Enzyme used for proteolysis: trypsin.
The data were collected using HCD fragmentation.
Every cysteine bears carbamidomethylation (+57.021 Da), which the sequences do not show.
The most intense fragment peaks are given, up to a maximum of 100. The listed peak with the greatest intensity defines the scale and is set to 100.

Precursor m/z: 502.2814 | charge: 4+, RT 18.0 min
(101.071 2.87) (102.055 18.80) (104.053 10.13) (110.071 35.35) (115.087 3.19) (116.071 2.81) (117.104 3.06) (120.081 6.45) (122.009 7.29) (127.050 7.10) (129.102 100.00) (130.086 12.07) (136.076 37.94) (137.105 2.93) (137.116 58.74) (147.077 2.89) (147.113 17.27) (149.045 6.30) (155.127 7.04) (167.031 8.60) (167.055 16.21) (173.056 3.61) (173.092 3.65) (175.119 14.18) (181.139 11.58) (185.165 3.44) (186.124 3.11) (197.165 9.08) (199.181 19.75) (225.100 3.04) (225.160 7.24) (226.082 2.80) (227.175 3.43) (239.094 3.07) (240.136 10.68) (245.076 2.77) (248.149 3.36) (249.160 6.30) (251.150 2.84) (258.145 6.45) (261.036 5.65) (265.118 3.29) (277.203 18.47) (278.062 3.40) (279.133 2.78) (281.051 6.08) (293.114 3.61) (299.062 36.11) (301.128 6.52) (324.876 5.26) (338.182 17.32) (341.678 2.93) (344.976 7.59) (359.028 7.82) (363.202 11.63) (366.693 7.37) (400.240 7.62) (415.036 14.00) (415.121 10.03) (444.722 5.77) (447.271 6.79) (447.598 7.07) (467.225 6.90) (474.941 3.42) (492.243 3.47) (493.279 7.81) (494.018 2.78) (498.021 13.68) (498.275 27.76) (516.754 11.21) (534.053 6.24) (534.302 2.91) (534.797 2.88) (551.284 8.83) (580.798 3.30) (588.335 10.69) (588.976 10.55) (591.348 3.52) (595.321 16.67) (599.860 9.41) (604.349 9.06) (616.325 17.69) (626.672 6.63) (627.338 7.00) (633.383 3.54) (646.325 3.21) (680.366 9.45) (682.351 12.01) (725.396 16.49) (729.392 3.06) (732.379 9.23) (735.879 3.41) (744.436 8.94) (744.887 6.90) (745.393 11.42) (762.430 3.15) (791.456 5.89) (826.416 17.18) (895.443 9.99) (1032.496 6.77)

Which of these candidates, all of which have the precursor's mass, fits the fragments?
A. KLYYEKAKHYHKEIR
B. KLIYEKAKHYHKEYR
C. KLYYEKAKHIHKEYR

The answer is B. Per candidate, the matched b and y ions number 3 for A, 17 for B and 8 for C.

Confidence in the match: 0.99
Marked peaks: 102.055 immonium E, 110.071 immonium H, 136.076 immonium Y, 175.119 y1+, 225.160 b2-NH3+, 338.182 y2+, 366.693 y5++, 467.225 y3+, 492.243 internal-YEKA, 498.021 precursor-NH3++++, 498.275 precursor-NH3++++ 13C, 516.754 y7++, 551.284 y12+++, 580.798 y8++, 588.976 y13+++, 595.321 y4+, 616.325 y9++, 626.672 y14+++, 680.366 y10++, 732.379 y5+, 735.879 y11-H2O++, 744.887 y11++, 745.393 y11++ 13C, 826.416 y12++, 895.443 y6+, 1032.496 y7+